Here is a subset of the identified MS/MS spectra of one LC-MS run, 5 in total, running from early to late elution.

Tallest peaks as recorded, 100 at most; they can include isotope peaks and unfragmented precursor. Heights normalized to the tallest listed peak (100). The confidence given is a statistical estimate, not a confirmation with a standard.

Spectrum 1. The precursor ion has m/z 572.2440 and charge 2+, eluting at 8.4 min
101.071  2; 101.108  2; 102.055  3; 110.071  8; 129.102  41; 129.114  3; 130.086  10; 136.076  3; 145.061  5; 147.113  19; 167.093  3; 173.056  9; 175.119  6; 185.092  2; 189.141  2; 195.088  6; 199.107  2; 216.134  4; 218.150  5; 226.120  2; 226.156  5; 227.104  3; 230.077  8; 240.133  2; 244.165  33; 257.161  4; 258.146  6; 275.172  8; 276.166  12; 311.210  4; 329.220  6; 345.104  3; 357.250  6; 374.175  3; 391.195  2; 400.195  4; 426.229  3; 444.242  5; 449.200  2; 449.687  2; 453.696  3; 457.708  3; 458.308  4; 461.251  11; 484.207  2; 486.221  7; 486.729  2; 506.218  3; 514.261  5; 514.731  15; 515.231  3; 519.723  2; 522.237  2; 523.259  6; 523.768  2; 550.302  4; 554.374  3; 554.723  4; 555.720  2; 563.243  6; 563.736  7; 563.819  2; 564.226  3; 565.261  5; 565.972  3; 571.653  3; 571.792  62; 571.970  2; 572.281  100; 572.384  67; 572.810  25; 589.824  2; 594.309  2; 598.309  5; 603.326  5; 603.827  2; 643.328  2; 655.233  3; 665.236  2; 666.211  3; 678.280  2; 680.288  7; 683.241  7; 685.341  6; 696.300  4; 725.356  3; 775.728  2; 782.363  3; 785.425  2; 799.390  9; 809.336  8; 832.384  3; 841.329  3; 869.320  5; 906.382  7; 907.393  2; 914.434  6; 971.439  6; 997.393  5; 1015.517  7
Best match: DGGDNSHWQK, 99%
Mass error: -0.6 ppm
Matched intensity: 31%
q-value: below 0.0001
Taxon: Akkermansia muciniphila
Identified fragments:
Imm-Q: 101.071
Imm-K: 101.108
Imm-H: 110.071
y1-H2O+: 129.102
y1-NH3+: 130.086
a2+: 145.061
y1+: 147.113
b2+: 173.056
b3+: 230.077
y2-H2O+: 257.161
y2-NH3+: 258.146
y2+: 275.172
b4+: 345.104
y6-H2O++: 391.195
y6++: 400.195
y7-NH3++: 449.200
y7++: 457.708
y3+: 461.251
y8++: 486.221
y9-NH3++: 506.218
y9++: 514.731
y9++ 13C: 515.231
p-H2O++: 563.243
p-NH3++: 563.736
y4+: 598.309
b7-H2O+: 665.236
b7-NH3+: 666.211
b7+: 683.241
y5+: 685.341
y6-NH3+: 782.363
y6+: 799.390
b8+: 869.320
y8+: 971.439

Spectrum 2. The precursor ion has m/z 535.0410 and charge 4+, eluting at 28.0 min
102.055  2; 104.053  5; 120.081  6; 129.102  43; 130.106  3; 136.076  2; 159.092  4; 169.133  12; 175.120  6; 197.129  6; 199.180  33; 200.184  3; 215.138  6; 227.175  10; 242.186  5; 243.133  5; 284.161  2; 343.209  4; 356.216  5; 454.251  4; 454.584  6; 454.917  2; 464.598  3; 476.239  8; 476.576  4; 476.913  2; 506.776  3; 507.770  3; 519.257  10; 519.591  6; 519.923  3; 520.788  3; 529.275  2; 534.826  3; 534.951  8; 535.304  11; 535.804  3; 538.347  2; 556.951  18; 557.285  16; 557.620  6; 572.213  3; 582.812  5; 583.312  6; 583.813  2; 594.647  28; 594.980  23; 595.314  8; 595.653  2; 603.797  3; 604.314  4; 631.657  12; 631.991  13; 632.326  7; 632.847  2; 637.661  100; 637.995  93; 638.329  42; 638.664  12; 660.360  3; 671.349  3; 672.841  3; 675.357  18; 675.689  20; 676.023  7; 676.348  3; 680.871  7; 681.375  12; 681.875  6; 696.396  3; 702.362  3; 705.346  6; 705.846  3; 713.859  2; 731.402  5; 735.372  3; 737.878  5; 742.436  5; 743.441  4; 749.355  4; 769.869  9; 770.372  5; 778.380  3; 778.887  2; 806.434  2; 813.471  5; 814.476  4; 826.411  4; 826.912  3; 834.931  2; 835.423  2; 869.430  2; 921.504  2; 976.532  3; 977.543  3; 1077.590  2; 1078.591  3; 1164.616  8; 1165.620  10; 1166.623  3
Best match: LIELIEGEAERARQGEPAR, 99%
Mass error: +2.9 ppm
Matched intensity: 64%
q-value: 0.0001
Taxon: Akkermansia muciniphila
Identified fragments:
Imm-E: 102.055
y1+: 175.120
a2+: 199.180
a2+ 13C: 200.184
int(IE-CO): 215.138
b2+: 227.175
int(IE): 243.133
y3+: 343.209
b3+: 356.216
y13+++: 476.239
y13+++ 13C: 476.576
y13+++ 13C2: 476.913
y14+++: 519.257
y14+++ 13C: 519.591
y14+++ 13C2: 519.923
y9++: 520.788
y5+: 529.275
y15+++: 556.951
y15+++ 13C: 557.285
y15+++ 13C2: 557.620
y16+++: 594.647
y16+++ 13C: 594.980
y16+++ 13C2: 595.314
y16+++ 13C3: 595.653
y17+++: 637.661
y17+++ 13C: 637.995
y17+++ 13C2: 638.329
y17+++ 13C3: 638.664
y18+++: 675.357
y18+++ 13C: 675.689
y18+++ 13C2: 676.023
y12-H2O++: 676.348
y13-NH3++: 705.346
y13-NH3++ 13C: 705.846
y13++: 713.859
y14-NH3++: 769.869
y14-NH3++ 13C: 770.372
y14++: 778.380
y14++ 13C: 778.887
y15-NH3++: 826.411
y15-NH3++ 13C: 826.912
y15++: 834.931

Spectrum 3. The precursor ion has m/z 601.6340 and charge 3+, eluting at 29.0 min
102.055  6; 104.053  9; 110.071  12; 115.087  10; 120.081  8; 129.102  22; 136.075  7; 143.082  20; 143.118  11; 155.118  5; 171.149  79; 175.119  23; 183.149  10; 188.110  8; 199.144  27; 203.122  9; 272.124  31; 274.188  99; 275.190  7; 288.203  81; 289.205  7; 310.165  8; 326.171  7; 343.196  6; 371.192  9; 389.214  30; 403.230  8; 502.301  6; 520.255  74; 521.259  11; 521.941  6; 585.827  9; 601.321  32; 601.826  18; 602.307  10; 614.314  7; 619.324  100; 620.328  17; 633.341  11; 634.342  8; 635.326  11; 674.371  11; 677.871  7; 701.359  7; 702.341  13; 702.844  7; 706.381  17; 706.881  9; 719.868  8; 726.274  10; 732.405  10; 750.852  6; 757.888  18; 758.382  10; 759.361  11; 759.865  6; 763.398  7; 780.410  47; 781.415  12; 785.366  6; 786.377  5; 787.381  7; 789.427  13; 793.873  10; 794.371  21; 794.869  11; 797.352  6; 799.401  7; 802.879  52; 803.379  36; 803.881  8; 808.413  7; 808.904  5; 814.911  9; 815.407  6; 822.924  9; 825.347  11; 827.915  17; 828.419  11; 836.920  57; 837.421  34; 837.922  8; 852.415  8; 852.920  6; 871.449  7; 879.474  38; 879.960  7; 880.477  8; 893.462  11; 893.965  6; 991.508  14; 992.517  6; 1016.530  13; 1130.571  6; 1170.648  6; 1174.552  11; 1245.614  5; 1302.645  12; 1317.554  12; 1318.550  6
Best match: VVSNGTDNHVFMVDLR, 99%
Mass error: +1.1 ppm
Matched intensity: 37%
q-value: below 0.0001
Taxon: Akkermansia muciniphila
Identified fragments:
Imm-M: 104.053
Imm-H: 110.071
Imm-F: 120.081
a2+: 171.149
y1+: 175.119
b2+: 199.144
y2+: 288.203
y2+ 13C: 289.205
y3+: 403.230
y4+: 502.301
y5+: 633.341
y5+ 13C: 634.342
y12++: 702.341
y12++ 13C: 702.844
y13-NH3++: 750.852
y13++: 759.361
y13++ 13C: 759.865
y6+: 780.410
y6+ 13C: 781.415
y14-H2O++: 793.873
y14-NH3++: 794.371
y14-NH3++ 13C: 794.869
y14++: 802.879
y14++ 13C: 803.379
y14++ 13C2: 803.881
y15++: 852.415
y15++ 13C: 852.920
y7+: 879.474
y7+ 13C: 880.477
y8+: 1016.530
y9+: 1130.571
y10+: 1245.614
Probable second peptide in the scan: AAEVKDTSLRVPSGCTGIVMDVR [z=4] - b2+ 143.082, b3+ 272.124, y2+ 274.188, b4+ 371.192, y3+ 389.214, y4+ 520.255, b6+ 614.314, y5+ 619.324, y6+ 732.405, y7+ 789.427, b11+ 1170.648

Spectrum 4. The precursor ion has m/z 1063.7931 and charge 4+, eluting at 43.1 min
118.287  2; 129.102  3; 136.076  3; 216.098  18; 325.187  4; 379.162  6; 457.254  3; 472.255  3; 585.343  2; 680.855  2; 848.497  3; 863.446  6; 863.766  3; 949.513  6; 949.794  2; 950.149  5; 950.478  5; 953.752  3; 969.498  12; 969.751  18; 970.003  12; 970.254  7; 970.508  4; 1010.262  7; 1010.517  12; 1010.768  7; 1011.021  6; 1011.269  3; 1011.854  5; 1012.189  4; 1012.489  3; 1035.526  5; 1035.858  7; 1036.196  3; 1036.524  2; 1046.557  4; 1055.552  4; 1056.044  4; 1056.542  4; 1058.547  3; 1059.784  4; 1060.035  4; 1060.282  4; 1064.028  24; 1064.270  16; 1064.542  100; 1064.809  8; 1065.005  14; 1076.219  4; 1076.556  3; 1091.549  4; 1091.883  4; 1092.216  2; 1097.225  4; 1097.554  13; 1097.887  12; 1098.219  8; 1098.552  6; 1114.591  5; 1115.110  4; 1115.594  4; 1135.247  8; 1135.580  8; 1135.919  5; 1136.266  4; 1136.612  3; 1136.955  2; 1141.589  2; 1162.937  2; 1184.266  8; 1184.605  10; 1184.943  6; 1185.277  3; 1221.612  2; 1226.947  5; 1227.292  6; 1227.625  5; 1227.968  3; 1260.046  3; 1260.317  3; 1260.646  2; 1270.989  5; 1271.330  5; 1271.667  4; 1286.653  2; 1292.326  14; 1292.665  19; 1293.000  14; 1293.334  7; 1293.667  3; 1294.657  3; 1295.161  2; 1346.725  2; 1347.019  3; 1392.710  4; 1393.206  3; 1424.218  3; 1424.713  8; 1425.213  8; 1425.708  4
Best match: TNYPVQFIWAGKPYPM[Oxidation]DHGAIEIFNRLNDLTAKYPR, 90%
Mass error: +1.6 ppm
Matched intensity: 14%
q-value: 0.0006
Taxon: Akkermansia muciniphila
Identified fragments:
Imm-Y: 136.076
b2+: 216.098
b3+: 379.162
y7+: 848.497
b28+++: 1097.225
b28+++ 13C: 1097.554
b28+++ 13C2: 1097.887
b28+++ 13C3: 1098.219
y19++: 1114.591
y24++: 1424.218
y24++ 13C: 1424.713
y24++ 13C2: 1425.213
y24++ 13C3: 1425.708

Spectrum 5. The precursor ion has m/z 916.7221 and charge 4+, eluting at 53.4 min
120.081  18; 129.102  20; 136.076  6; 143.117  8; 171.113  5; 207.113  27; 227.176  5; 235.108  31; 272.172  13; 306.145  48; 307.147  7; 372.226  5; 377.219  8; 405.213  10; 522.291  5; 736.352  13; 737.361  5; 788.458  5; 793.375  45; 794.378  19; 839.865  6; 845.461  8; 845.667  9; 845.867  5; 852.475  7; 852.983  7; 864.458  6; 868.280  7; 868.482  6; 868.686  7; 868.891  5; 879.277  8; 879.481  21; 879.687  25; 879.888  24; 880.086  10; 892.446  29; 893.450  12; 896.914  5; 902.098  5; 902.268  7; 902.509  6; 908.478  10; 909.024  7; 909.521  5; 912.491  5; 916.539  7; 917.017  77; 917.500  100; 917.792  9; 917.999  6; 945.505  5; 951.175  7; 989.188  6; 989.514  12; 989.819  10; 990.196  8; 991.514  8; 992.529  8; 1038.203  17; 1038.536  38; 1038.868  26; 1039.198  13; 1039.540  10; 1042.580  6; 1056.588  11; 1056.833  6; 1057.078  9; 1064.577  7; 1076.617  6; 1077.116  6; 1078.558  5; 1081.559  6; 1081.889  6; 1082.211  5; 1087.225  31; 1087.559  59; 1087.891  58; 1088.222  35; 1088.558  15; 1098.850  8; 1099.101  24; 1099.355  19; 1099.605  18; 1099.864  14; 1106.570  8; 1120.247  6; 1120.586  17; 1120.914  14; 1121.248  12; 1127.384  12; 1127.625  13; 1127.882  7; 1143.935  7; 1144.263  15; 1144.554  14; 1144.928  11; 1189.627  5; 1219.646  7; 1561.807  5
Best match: SFAVFFDDIFGEGKRGDMQALLLNKINDEFVK, 90%
Mass error: +4.1 ppm
Matched intensity: 41%
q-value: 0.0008
Taxon: Akkermansia muciniphila
Identified fragments:
Imm-F: 120.081
y1-H2O+: 129.102
a2+: 207.113
b2+: 235.108
b3+: 306.145
b3+ 13C: 307.147
a4+: 377.219
b4+: 405.213
y4+: 522.291
y7+: 864.458
y15-H2O++: 879.481
y24+++: 912.491
y26+++: 989.188
y26+++ 13C: 989.514
y8+: 992.529
y27+++: 1038.203
y27+++ 13C: 1038.536
y27+++ 13C2: 1038.868
y27+++ 13C3: 1039.198
y28+++: 1087.225
y28+++ 13C: 1087.559
y28+++ 13C2: 1087.891
y28+++ 13C3: 1088.222
y9+: 1106.570
y29+++: 1120.247
y29+++ 13C: 1120.586
y29+++ 13C2: 1120.914
y29+++ 13C3: 1121.248
y30+++: 1143.935
y30+++ 13C: 1144.263
y10+: 1219.646

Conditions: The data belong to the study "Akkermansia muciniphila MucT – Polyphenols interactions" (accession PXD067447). The biological material was derived from Akkermansia muciniphila ATCC BAA-835. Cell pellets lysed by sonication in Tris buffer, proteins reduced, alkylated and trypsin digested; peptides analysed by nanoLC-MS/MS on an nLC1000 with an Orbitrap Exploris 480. Peptides were produced with trypsin as the protease. Acquired on Orbitrap Exploris 480 with HCD.